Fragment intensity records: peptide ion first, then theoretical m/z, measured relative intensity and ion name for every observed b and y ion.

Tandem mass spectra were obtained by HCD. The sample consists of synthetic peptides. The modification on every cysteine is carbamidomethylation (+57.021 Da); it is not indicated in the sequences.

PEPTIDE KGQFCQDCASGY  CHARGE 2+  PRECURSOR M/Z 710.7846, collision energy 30
```text
  182.081 (1.00) (y1)
  186.124 (0.03) (b2)
  239.103 (0.89) (y2)
  314.182 (0.12) (b3)
  326.135 (0.36) (y3)
  375.174 (0.02) (b6++)
  397.172 (0.05) (y4)
  432.687 (0.12) (b7++)
  461.251 (0.18) (b4)
  512.702 (0.08) (b8++)
  548.221 (0.04) (b9++)
  557.202 (0.03) (y5)
  591.737 (0.07) (b10++)
  620.248 (0.04) (b11++)
  621.281 (0.11) (b5)
  672.229 (0.01) (y6)
  749.340 (0.11) (b6)
  800.288 (0.01) (y7)
  864.367 (0.20) (b7)
  960.319 (0.01) (y8)
  1024.397 (0.14) (b8)
  1095.435 (0.29) (b9)
  1107.387 (0.01) (y9)
  1182.467 (0.12) (b10)
  1239.488 (0.03) (b11)
```

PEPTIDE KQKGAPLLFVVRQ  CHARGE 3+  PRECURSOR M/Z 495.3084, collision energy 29
```text
  147.076 (0.26) (y1)
  251.161 (0.03) (y4++)
  257.161 (0.02) (b2)
  303.178 (0.07) (y2)
  305.687 (0.09) (b6++)
  324.695 (0.12) (y5++)
  362.229 (0.33) (b7++)
  381.237 (0.03) (y6++)
  385.256 (0.01) (b3)
  402.246 (0.46) (y3)
  418.771 (0.30) (b8++)
  486.305 (0.04) (y8++)
  492.305 (0.12) (b9++)
  501.314 (0.56) (y4)
  513.314 (0.11) (b5)
  541.840 (0.03) (b10++)
  610.367 (0.02) (b6)
  614.382 (0.01) (y11++)
  648.383 (1.00) (y5)
  678.411 (0.01) (y12++)
  723.451 (0.19) (b7)
  761.467 (0.27) (y6)
  836.535 (0.15) (b8)
  874.551 (0.03) (y7)
  983.604 (0.03) (b9)
```

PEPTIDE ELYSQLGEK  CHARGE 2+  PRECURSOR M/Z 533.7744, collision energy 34
```text
  147.113 (0.26) (y1)
  243.134 (0.18) (b2)
  276.155 (0.07) (y2)
  333.177 (0.46) (y3)
  412.711 (0.07) (y7++)
  446.261 (0.40) (y4)
  574.320 (0.20) (y5)
  661.352 (1.00) (y6)
  824.415 (0.75) (y7)
  937.499 (0.03) (y8)
```

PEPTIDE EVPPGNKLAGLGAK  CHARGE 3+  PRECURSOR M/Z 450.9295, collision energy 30
```text
  147.113 (0.20) (y1)
  218.150 (0.05) (y2)
  229.118 (0.02) (b2)
  275.171 (0.13) (y3)
  315.203 (0.02) (y7++)
  326.171 (0.35) (b3)
  361.695 (0.02) (b7++)
  379.250 (0.03) (y8++)
  388.255 (0.02) (y4)
  418.237 (0.04) (b8++)
  436.272 (0.02) (y9++)
  445.277 (0.21) (y5)
  464.782 (0.07) (y10++)
  480.245 (0.05) (b5)
  513.309 (1.00) (y11++)
  516.314 (0.56) (y6)
  567.319 (0.03) (b12++)
  594.288 (0.07) (b6)
  629.398 (0.33) (y7)
  722.383 (0.03) (b7)
  757.493 (0.03) (y8)
  928.557 (0.05) (y10)
  1025.610 (0.06) (y11)
```